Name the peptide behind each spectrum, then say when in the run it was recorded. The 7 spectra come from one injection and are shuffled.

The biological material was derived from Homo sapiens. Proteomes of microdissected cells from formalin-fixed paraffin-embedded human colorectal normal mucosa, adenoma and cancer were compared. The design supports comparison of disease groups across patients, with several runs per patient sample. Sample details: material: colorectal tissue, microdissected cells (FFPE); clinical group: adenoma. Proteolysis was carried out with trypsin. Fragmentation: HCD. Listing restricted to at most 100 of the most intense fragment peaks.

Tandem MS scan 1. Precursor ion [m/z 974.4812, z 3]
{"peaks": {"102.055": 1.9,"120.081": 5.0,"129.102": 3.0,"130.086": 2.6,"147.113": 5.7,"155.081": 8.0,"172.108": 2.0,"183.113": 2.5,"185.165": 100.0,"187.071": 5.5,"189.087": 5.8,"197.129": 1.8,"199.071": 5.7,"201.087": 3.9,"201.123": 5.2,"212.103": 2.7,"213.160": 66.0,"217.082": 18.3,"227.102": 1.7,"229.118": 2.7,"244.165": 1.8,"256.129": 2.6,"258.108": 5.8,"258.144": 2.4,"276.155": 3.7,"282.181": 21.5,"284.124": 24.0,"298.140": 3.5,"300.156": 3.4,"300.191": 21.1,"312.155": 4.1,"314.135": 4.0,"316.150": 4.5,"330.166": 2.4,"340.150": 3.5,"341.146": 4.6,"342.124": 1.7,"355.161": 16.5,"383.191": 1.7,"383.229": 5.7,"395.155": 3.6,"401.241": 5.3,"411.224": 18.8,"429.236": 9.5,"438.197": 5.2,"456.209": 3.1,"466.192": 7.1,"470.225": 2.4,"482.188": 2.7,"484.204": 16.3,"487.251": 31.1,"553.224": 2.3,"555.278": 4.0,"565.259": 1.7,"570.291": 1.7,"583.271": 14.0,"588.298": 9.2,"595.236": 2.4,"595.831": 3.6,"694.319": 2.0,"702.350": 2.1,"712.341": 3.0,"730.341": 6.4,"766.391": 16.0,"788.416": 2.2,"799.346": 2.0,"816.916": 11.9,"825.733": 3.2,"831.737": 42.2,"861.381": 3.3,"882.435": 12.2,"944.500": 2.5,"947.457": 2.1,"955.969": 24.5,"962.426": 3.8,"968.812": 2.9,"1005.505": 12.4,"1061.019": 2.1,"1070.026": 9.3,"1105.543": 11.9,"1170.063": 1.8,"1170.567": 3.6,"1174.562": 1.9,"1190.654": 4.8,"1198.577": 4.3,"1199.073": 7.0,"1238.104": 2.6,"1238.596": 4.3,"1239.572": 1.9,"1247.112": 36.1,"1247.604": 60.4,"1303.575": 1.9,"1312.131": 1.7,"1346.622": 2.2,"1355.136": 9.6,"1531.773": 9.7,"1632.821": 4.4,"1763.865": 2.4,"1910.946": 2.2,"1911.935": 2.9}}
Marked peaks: immonium E = 102.06 | immonium F = 120.08 | y1-H2O = 129.10 | y1-NH3 = 130.09 | y1 = 147.11 | internal PG = 155.08 | internal IS-H2O = 183.11 | a2 = 185.17 | internal GE = 187.07 | internal SE-CO = 189.09 | internal SE-H2O = 199.07 | internal EA = 201.09 | internal IS = 201.12 | internal PN = 212.10 | b2 = 213.16 | internal SE = 217.08 | internal EP = 227.10 | internal EV = 229.12 | internal GEA = 258.11 | y2-H2O = 258.14 | y2 = 276.16 | b3-H2O = 282.18 | internal EPG = 284.12 | internal AEV = 300.16 | b3 = 300.19 | internal ISE-H2O = 312.16 | internal SEP = 314.14 | internal ISE = 330.17 | internal PNE = 341.15 | internal PGEA = 355.16 | a4 = 401.24 | b4-H2O = 411.22 | b4 = 429.24 | y4-NH3 = 470.23 | internal PGEAE = 484.20 | y4 = 487.25 | y5-H2O = 570.29 | internal PGEAEV = 583.27 | y5 = 588.30 | y10++ = 595.83 | y13++ = 766.39 | y7 = 788.42 | y14++ = 816.92 | y15++ = 882.44 | y16-NH3++ = 947.46 | y16++ = 955.97 | precursor-NH3+++ = 968.81 | y17++ = 1005.51 | y18-H2O++ = 1061.02 | y18++ = 1070.03 | y19++ = 1105.54 | y20++ = 1170.06 | y20++ iso1 = 1170.57 | y10 = 1190.65 | y21++ = 1198.58 | y21++ iso1 = 1199.07 | y22-H2O++ = 1238.10 | y22-NH3++ = 1238.60 | y22++ = 1247.11 | y22++ iso1 = 1247.60 | y24-NH3++ = 1346.62 | y24++ = 1355.14 | y13 = 1531.77 | y14 = 1632.82 | y15 = 1763.87 | y16 = 1910.95 | y16 iso1 = 1911.94
Likeliest peptide: VISEPGEAEVFMTPEDFVRSITPNEK [high, 99%]
RT (min): 208.7

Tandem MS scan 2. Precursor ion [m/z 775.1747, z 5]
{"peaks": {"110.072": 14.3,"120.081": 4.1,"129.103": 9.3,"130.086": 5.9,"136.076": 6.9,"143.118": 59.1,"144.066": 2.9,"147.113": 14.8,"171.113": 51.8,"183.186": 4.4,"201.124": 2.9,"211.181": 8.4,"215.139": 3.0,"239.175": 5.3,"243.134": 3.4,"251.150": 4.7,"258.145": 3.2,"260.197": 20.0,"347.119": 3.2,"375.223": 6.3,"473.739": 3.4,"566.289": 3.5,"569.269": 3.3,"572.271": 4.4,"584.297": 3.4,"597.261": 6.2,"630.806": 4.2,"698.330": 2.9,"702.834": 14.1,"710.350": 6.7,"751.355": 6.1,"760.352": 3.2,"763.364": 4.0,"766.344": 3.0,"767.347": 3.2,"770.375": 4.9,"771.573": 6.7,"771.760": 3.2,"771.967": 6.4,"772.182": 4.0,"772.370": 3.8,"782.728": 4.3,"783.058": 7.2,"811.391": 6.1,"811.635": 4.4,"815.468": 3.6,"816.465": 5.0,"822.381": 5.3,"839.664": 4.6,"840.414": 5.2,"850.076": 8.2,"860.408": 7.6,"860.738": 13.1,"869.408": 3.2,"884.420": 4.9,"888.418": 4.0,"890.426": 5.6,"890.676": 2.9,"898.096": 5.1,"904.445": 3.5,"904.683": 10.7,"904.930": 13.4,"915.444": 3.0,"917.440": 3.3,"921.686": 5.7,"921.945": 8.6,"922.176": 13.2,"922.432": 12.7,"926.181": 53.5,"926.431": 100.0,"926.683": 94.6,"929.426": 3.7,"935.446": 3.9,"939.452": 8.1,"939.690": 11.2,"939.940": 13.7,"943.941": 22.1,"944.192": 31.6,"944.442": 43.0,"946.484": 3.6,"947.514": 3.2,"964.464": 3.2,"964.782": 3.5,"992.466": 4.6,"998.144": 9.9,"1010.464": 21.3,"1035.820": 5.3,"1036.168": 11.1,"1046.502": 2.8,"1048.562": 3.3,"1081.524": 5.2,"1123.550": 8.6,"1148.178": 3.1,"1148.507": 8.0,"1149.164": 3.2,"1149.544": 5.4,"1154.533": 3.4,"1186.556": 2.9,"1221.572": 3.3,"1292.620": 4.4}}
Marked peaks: immonium H = 110.07 | y1-H2O = 129.10 | y1-NH3 = 130.09 | a2 = 143.12 | y1 = 147.11 | b2 = 171.11 | b3 = 258.15 | y2 = 260.20 | internal SGSD = 347.12 | y3 = 375.22 | y12++ = 630.81 | y14++ = 702.83 | y7 = 751.36 | y15++ = 760.35 | precursor-H2O^5 = 771.57 | precursor-NH3^5 = 771.76 | precursor-NH3^5 iso1 = 771.97 | y23+++ = 782.73 | y23+++ iso1 = 783.06 | y8 = 822.38 | y25+++ = 850.08 | y26+++ = 888.42 | y28+++ = 964.46 | y10-H2O = 992.47 | y29+++ = 998.14 | y10 = 1010.46 | y30+++ = 1035.82 | y31+++ = 1081.52 | y11 = 1123.55 | y34+++ = 1186.56
Likeliest peptide: VASGSDLHLTDIDSDSNRGSVILDSGHLSTASSSDDLK [high, 99%]
RT (min): 141.7

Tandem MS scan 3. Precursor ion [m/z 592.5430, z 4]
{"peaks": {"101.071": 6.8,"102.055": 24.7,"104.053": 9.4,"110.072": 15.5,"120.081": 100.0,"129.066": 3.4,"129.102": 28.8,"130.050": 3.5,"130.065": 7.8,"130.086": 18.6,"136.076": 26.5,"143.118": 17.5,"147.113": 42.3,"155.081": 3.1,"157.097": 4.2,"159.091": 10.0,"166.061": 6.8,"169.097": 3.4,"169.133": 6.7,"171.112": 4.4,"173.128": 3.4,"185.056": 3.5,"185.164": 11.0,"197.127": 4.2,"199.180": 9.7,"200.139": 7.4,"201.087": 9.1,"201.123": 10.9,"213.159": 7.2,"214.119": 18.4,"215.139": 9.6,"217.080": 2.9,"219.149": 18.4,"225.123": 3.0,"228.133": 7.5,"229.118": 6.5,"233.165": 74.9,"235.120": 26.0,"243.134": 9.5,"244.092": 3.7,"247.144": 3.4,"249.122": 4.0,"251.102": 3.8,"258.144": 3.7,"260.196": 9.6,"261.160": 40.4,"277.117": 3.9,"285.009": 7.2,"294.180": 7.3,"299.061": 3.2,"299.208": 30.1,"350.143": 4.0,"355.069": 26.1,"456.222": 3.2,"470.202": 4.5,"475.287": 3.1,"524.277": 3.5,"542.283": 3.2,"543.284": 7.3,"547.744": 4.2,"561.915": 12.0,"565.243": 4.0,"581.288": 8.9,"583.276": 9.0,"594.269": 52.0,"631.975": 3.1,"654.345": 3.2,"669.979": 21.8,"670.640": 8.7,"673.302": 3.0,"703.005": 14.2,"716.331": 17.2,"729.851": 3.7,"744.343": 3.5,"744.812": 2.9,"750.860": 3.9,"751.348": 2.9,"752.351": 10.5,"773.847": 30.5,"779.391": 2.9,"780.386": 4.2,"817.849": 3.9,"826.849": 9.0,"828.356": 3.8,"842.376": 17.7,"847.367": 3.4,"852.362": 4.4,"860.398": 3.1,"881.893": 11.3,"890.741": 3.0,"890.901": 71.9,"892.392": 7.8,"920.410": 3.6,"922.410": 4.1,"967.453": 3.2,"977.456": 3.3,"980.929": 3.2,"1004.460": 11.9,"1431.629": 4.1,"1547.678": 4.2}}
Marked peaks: immonium E = 102.06 | immonium H = 110.07 | immonium F = 120.08 | y1-H2O = 129.10 | y1-NH3 = 130.09 | immonium Y = 136.08 | internal GI-CO = 143.12 | y1 = 147.11 | internal VG = 157.10 | internal GI = 171.11 | internal VGG = 214.12 | internal EL-CO = 215.14 | internal FV-CO = 219.15 | internal EL-H2O = 225.12 | internal GGI = 228.13 | a2 = 233.17 | internal PH = 235.12 | internal EL = 243.13 | internal FV = 247.14 | b2 = 261.16 | y2 = 294.18 | internal PHN(deam) = 350.14 | y8++ = 543.28 | y13+++ = 561.92 | y14+++ = 594.27 | y17+++ = 669.98 | y18+++ = 703.01 | y11++ = 716.33 | y12++ = 773.85 | y13++ = 842.38 | y14-H2O++ = 881.89 | y14++ = 890.90 | y17++ = 1004.46
Likeliest peptide: IFVGGIPHN(deam)C(cam)GETELREYFK [high, 99%]
RT (min): 157.7

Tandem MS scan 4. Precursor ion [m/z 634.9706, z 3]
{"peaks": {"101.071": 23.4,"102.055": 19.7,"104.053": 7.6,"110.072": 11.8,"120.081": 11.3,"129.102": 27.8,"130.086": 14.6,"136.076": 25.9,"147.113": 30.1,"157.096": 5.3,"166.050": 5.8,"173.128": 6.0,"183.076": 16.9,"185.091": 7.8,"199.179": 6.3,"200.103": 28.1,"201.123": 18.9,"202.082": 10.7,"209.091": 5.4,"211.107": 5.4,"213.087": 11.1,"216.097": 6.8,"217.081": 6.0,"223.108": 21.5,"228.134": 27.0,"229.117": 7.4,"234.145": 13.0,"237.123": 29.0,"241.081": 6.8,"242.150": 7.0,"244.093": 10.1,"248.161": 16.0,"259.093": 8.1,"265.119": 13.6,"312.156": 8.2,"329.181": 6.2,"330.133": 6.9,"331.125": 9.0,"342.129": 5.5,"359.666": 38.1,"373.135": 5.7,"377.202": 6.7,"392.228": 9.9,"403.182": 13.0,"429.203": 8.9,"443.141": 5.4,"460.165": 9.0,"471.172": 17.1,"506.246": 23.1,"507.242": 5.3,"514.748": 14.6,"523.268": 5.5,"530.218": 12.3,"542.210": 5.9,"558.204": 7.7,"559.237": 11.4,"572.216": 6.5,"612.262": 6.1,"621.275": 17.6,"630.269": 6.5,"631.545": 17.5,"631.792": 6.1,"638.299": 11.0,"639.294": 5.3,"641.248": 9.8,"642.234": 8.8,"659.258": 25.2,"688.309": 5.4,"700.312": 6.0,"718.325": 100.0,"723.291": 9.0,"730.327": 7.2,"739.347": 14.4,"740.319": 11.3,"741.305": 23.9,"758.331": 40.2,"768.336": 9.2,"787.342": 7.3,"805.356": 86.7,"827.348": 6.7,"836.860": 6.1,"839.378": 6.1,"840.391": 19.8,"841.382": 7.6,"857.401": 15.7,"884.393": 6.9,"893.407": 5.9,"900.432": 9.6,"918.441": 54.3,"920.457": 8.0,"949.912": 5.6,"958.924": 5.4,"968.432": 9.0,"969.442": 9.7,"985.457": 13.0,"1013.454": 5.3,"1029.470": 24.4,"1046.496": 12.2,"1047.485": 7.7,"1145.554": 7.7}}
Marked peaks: immonium Q = 101.07 | immonium E = 102.06 | y1-H2O = 129.10 | y1-NH3 = 130.09 | y1 = 147.11 | internal SP-CO = 157.10 | internal LS-CO = 173.13 | b2-NH3 = 183.08 | internal SP = 185.09 | b2 = 200.10 | internal LS = 201.12 | internal SN = 202.08 | internal EV-H2O = 211.11 | internal PD = 213.09 | internal QS = 216.10 | internal VQ = 228.13 | internal EV = 229.12 | internal EE-H2O = 241.08 | internal QL = 242.15 | internal NE = 244.09 | y2 = 248.16 | internal EE = 259.09 | internal QLS = 329.18 | internal SNE = 331.13 | internal PDE = 342.13 | y6++ = 359.67 | internal NEE = 373.14 | y3 = 377.20 | y7++ = 403.18 | internal SNEE = 460.17 | internal PDEE = 471.17 | y4 = 506.25 | y9-H2O++ = 514.75 | b5 = 530.22 | internal PDEET = 572.22 | y5 = 621.28 | b6-H2O = 641.25 | b6-NH3 = 642.23 | b6 = 659.26 | y6-H2O = 700.31 | y6 = 718.33 | b7-H2O = 740.32 | b7-NH3 = 741.31 | b7 = 758.33 | y7-H2O = 787.34 | y7 = 805.36 | b8 = 857.40 | y8-H2O = 900.43 | y8 = 918.44 | b9-NH3 = 968.43 | b9 = 985.46 | y9-NH3 = 1029.47 | y9 = 1046.50
Likeliest peptide: AQSNEEVVQLSPDEETK [high, 99%]
Likely also present: TYVDLTNEETTDSTTSK [z=3] - y2 = 234.15 | b2 = 265.12 | y5 = 523.27 | y6 = 638.30 | y7 = 739.35 | y8 = 840.39 | y9 = 969.44
RT (min): 86.7

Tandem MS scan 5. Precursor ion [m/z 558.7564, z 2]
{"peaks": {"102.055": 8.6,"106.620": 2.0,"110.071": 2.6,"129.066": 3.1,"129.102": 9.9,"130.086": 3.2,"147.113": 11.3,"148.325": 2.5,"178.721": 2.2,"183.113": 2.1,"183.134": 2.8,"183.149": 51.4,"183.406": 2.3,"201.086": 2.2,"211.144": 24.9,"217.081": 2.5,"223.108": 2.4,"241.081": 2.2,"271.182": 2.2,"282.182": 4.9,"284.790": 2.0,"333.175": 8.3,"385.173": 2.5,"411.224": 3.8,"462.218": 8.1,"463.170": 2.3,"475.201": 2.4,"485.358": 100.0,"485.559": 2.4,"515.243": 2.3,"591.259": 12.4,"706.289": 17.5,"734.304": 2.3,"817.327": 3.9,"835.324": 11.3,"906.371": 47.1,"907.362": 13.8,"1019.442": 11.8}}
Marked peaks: immonium E = 102.06 | y1-H2O = 129.10 | y1-NH3 = 130.09 | y1 = 147.11 | a2 = 183.15 | internal AE = 201.09 | b2 = 211.14 | b3 = 282.18 | y3 = 333.18 | b4 = 411.22 | y4 = 462.22 | y5 = 591.26 | y6 = 706.29 | y7-H2O = 817.33 | y7 = 835.32 | y8 = 906.37 | y9 = 1019.44
Likeliest peptide: PLAEN(deam)EEGEK [high, 99%]
RT (min): 30.0

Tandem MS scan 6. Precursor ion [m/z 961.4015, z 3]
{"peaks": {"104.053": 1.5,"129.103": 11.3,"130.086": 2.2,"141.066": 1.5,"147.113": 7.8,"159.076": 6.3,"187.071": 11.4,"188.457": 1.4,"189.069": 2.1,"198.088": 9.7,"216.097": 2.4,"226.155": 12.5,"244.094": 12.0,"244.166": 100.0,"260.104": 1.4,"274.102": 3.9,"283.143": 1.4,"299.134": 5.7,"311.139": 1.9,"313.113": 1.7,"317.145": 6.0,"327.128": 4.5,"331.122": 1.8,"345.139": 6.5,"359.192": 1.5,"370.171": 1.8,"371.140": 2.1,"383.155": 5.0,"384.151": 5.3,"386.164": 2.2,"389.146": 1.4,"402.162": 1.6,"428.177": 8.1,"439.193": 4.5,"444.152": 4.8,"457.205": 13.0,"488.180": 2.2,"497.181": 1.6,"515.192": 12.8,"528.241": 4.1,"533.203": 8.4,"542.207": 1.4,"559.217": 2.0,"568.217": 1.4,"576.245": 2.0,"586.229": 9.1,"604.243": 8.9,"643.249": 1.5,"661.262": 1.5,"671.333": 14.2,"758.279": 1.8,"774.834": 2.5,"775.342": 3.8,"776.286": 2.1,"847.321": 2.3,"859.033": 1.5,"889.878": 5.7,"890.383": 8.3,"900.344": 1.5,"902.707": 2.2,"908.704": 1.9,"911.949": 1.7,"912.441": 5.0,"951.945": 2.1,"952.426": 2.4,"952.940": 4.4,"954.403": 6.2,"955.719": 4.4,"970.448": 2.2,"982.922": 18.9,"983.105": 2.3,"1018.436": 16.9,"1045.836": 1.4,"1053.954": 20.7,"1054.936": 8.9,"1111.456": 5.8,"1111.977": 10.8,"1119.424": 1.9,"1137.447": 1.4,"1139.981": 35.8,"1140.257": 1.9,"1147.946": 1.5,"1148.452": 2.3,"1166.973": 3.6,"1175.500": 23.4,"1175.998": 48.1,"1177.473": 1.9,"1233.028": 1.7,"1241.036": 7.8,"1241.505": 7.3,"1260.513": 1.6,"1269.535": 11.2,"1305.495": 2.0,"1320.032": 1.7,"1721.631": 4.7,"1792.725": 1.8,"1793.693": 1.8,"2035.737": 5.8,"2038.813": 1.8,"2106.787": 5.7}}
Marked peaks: immonium M = 104.05 | y1-H2O = 129.10 | y1-NH3 = 130.09 | b2-H2O = 141.07 | y1 = 147.11 | b2 = 159.08 | internal GE = 187.07 | internal GM = 189.07 | b3-H2O = 198.09 | b3 = 216.10 | y2-H2O = 226.16 | internal QD = 244.09 | y2 = 244.17 | internal GMA = 260.10 | internal SGE = 274.10 | internal SQD-H2O = 313.11 | a4 = 317.15 | b4-H2O = 327.13 | internal SQD = 331.12 | b4 = 345.14 | y3 = 359.19 | b5-H2O = 384.15 | internal EGMA = 389.15 | b5 = 402.16 | internal PSQD = 428.18 | b6-H2O = 515.19 | b6 = 533.20 | a7 = 576.25 | b7-H2O = 586.23 | b7 = 604.24 | b8-H2O = 643.25 | b8 = 661.26 | y6 = 671.33 | b9-H2O = 758.28 | y14++ = 774.83 | y14++ iso1 = 775.34 | b9 = 776.29 | b10 = 847.32 | y16++ = 889.88 | y16++ iso1 = 890.38 | b11-H2O = 900.34 | y17++ = 954.40 | precursor-NH3+++ = 955.72 | y9-H2O = 970.45 | y18++ = 982.92 | y19++ = 1018.44 | y20++ = 1053.95 | y21++ = 1111.46 | y22++ = 1139.98 | y23-NH3++ = 1166.97 | y23++ = 1175.50 | y23++ iso1 = 1176.00 | y24++ = 1241.04 | y25-H2O++ = 1260.51 | y25++ = 1269.54 | b27++ = 1320.03
Likeliest peptide: ASGEGMAGDAAGETEGSMERMGEPSQDPK [high, 99%]
RT (min): 101.3

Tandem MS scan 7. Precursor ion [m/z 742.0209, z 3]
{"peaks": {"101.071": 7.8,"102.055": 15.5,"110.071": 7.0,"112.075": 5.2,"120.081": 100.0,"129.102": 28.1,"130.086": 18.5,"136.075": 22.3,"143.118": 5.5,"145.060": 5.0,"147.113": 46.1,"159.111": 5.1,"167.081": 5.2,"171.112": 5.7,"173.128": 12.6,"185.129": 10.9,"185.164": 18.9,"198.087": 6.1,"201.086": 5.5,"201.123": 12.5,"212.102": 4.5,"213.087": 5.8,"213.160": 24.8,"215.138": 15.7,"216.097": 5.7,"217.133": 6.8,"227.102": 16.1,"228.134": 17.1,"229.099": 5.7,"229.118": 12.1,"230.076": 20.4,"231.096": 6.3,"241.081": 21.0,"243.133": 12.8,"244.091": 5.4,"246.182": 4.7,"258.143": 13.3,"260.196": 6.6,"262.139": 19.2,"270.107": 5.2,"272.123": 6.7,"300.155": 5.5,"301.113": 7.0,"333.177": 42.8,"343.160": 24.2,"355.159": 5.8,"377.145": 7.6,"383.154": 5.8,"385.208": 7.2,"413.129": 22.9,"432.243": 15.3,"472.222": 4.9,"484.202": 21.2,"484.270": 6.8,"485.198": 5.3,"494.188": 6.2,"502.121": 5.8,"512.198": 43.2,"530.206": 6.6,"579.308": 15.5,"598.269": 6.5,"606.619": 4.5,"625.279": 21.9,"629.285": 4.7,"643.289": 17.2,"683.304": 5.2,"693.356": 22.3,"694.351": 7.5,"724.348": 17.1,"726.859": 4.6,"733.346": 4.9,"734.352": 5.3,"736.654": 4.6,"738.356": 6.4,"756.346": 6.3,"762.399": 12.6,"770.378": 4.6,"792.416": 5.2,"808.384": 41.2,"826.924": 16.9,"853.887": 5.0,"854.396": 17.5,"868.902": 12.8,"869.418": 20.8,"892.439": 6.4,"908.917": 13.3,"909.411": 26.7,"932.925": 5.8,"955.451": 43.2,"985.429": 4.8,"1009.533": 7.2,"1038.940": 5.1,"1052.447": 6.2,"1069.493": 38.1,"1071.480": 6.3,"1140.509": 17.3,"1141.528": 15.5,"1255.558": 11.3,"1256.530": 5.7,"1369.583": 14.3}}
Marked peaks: a1 = 102.06 | immonium F = 120.08 | y1-H2O = 129.10 | y1-NH3 = 130.09 | internal VA-CO = 143.12 | y1 = 147.11 | internal VA = 171.11 | internal VL-CO = 185.16 | internal VL = 213.16 | internal LN = 228.13 | internal ND = 230.08 | a2 = 231.10 | b2-H2O = 241.08 | y2 = 262.14 | internal N(deam)GV = 272.12 | internal NDA = 301.11 | y3 = 333.18 | internal LND = 343.16 | internal NFD = 377.15 | internal N(deam)GVL = 385.21 | b4-H2O = 413.13 | y4 = 432.24 | b5-H2O = 512.20 | b5 = 530.21 | y5 = 579.31 | b6-H2O = 625.28 | b6 = 643.29 | y6 = 693.36 | b7-H2O = 724.35 | y7 = 808.38 | y8 = 955.45 | y9 = 1069.49 | y11 = 1255.56 | y12 = 1369.58
Likeliest peptide: EEN(deam)GVLVLNDANFDNFVADK [high, 99%]
RT (min): 199.9